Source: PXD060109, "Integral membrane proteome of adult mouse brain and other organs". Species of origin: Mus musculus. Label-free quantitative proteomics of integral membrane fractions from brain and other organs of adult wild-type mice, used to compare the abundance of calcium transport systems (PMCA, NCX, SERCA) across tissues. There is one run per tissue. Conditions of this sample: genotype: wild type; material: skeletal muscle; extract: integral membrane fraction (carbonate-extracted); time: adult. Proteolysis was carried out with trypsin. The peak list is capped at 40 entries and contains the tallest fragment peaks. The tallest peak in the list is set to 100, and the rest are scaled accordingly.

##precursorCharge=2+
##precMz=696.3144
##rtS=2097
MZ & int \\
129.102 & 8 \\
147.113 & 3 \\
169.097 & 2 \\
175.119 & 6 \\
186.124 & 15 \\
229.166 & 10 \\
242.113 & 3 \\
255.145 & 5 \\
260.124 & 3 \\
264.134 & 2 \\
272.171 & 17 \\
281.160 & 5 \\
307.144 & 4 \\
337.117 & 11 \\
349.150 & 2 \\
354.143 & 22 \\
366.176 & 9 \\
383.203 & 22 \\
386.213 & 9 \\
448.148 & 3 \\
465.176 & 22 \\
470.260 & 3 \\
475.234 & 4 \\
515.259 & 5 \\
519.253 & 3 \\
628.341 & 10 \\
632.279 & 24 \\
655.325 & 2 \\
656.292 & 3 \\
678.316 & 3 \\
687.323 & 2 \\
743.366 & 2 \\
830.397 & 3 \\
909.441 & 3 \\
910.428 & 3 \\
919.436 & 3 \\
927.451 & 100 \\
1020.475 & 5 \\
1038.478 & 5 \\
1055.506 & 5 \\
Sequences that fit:
* KGC(triox)QPSDIENPR (0.90)
Precursor error: -0.3 ppm
Intensity explained: 63%
Backbone bonds with an ion: 10 of 11
Protein: Integrin beta-1 (Itgb1, P09055)
Position in protein: 73-84
Protein's organism: Mus musculus
Measured neutral mass: 1390.614 Da
Order not shown by the fragments: K1-G2
Peak labels: 169.097 b2-NH3, 175.119 y1, 186.124 b2, 255.145 y2-NH3, 272.171 y2, 337.117 b3, 386.213 y3, 448.148 b4-NH3, 465.176 b4, 515.259 y4, 519.253 y9-H2O(2+), 628.341 y5, 656.292 internal PSDIEN, 743.366 y6, 830.397 y7, 909.441 y8-H2O, 910.428 y8-NH3, 927.451 y8, 1038.478 y9-NH3, 1055.506 y9